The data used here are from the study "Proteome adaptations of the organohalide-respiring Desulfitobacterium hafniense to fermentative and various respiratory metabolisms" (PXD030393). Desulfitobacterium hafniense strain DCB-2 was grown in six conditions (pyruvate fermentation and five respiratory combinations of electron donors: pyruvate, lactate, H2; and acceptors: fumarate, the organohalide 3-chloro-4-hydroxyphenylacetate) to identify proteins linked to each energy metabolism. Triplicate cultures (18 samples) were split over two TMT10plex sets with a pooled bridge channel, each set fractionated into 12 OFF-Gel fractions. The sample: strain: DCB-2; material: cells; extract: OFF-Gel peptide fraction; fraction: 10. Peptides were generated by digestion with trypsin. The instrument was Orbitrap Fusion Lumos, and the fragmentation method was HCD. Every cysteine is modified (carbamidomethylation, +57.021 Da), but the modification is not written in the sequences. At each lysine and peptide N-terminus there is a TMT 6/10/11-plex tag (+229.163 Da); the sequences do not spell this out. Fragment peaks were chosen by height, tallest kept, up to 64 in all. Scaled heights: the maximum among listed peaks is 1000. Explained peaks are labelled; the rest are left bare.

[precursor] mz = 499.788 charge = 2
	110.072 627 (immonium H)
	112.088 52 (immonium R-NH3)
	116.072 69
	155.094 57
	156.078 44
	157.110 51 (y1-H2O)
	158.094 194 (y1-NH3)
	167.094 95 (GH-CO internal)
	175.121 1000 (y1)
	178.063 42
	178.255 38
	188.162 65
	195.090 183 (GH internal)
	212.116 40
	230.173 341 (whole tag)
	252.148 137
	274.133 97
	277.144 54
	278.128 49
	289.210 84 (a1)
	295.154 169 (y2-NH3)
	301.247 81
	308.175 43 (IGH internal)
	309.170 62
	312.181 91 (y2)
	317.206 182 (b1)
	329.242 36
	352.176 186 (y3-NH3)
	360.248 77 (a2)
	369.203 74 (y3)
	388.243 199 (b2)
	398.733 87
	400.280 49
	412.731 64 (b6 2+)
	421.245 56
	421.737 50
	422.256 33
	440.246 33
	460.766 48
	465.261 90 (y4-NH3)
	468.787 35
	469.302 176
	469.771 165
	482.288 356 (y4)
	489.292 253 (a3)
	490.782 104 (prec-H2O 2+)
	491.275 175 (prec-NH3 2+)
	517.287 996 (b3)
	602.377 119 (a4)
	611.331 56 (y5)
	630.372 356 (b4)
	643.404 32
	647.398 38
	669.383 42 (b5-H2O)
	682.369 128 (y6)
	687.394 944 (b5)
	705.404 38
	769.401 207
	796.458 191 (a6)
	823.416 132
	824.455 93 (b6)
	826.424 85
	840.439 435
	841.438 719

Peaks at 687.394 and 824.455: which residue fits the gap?
The separation is 137.061, consistent with histidine (H) at residue mass 137.059.

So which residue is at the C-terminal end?
It is arginine (R).

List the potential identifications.
SAEIGHR - firm

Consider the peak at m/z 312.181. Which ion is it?
The ion observed at m/z 312.181 is y2. It represents the last 2 residues (HR), charge 1+.

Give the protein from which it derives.
Nicotinate-nucleotide--dimethylbenzimidazole phosphoribosyltransferase (cobT, B8G2F3), residues 309 to 315.